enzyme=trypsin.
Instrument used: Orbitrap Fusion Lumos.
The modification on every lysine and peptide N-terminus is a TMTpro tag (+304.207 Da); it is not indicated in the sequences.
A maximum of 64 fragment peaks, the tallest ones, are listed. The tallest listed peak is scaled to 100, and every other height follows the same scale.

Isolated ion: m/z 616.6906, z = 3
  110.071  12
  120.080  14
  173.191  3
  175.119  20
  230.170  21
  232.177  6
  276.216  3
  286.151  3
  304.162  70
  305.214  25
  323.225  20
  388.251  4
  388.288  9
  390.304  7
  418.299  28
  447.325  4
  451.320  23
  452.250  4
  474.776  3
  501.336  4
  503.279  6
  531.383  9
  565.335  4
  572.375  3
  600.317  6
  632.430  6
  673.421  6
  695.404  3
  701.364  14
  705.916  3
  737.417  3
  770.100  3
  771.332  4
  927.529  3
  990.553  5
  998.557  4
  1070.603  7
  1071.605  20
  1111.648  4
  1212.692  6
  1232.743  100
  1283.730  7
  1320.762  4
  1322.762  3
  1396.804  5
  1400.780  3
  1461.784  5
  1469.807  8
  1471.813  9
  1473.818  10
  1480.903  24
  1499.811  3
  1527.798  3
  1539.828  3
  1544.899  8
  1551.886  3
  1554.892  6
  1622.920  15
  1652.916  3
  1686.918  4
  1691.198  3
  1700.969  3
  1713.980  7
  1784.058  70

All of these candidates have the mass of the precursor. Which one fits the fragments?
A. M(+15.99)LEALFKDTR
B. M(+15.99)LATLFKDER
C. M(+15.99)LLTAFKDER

Option: B; peptide: M(+15.99)LATLFKDER. How many b and y ions does each candidate match? 5 for A, 11 for B and 8 for C.

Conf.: near certain
Peak identities: y1 at 175.119, y2 at 304.162, y5 at 998.557, y6 at 1111.648, y7 at 1212.692, y8 at 1283.730, y9 at 1396.804, b1 at 452.250, b2 at 565.335, b4 at 737.417, b8 at 1544.899, y2-H2O at 286.151, b2-CH4SO at 501.336, b3-CH4SO at 572.375, b4-CH4SO at 673.421, b8-CH4SO at 1480.903, int(FKD) at 695.404, Imm-F at 120.080, intact tag at 305.214